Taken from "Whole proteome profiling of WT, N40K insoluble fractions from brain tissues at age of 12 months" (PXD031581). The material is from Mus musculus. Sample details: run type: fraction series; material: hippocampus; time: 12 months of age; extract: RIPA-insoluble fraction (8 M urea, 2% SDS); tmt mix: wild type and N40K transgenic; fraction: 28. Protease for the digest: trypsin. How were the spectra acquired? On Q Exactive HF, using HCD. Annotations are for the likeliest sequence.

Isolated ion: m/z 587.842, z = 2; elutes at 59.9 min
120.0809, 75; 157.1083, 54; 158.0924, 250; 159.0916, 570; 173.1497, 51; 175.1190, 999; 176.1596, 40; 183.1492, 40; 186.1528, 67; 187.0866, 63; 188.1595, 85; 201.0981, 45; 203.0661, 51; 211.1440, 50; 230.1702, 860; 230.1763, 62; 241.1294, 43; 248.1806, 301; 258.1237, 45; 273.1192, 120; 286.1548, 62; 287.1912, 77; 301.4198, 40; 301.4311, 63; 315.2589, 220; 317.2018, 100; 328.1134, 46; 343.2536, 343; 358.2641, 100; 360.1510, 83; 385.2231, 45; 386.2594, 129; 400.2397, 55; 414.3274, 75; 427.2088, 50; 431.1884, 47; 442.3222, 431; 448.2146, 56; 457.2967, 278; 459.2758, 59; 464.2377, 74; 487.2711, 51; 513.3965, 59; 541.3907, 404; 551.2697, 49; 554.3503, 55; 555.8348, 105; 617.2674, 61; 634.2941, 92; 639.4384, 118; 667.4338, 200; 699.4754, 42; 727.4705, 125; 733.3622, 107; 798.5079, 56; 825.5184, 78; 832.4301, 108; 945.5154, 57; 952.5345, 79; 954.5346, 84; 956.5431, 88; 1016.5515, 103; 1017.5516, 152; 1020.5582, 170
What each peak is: y1 at 175.12 | y4 at 448.21 | y5 at 634.29 | y6 at 733.36 | y7 at 832.43 | b1 at 343.25 | b2 at 442.32 | b3 at 541.39 | b4 at 727.47 | b5 at 798.51 | y1-18 at 157.11 | y1-17 at 158.09 | y2-17 at 273.12 | y3-17 at 360.15 | y4-17 at 431.19 | y5-17 at 617.27 | a1 at 315.26 | a2 at 414.33 | a3 at 513.40 | a4 at 699.48 | internal-SD at 203.07 | internal-WA at 258.12 | internal-VW at 286.15 | internal-VVW at 385.22 | Imm-W at 159.09 | tag ion at 230.17
Peptide call: [TMT6plex]-LVVWASDR
Match confidence: 0.99
Mods: a TMT 6/10/11-plex tag on the N-terminus
Molecular formula: C51[13C]4H88N13[15N]O14
Calculated monoisotopic mass: 1173.6709 Da
Intensity explained: 61%
From protein: Methylcrotonoyl-CoA carboxylase subunit alpha, mitochondrial (Mccc1, Q99MR8)
Position in protein: 433-440
Taxon: Mus musculus